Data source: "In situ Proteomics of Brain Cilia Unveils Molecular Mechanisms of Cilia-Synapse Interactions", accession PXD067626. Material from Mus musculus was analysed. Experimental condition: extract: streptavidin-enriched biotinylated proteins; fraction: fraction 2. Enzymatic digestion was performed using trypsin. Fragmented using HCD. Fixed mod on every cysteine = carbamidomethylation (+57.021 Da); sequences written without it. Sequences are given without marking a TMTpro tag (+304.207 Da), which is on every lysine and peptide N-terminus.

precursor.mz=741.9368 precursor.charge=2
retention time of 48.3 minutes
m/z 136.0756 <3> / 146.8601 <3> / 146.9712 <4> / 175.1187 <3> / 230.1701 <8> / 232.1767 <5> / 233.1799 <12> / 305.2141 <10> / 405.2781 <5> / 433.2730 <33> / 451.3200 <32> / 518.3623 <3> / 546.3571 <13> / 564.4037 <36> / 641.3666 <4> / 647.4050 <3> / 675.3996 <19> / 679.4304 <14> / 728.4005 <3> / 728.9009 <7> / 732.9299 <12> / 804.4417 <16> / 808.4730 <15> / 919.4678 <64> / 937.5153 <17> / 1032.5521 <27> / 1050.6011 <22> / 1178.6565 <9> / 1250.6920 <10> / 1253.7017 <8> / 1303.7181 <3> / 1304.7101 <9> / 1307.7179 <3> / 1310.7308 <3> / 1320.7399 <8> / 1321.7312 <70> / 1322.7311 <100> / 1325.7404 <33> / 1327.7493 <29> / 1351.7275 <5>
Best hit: QLEEDIK - 0.50 or QLEEDLK - 0.50
Mass alone cannot separate the I and L versions.
Fragment matches (best match): 919.4678 b(5), 564.4037 y(2), 433.2730 b(1), 451.3200 y(1), 1032.5521 b(6), 1050.6011 y(6), 675.3996 b(3), 937.5153 y(5), 804.4417 b(4), 808.4730 y(4), 679.4304 y(3), 546.3571 b(2), 732.9299 precursor-H2O^2, 305.2141 whole tag, 405.2781 a(1), 518.3623 a(2), 647.4050 a(3)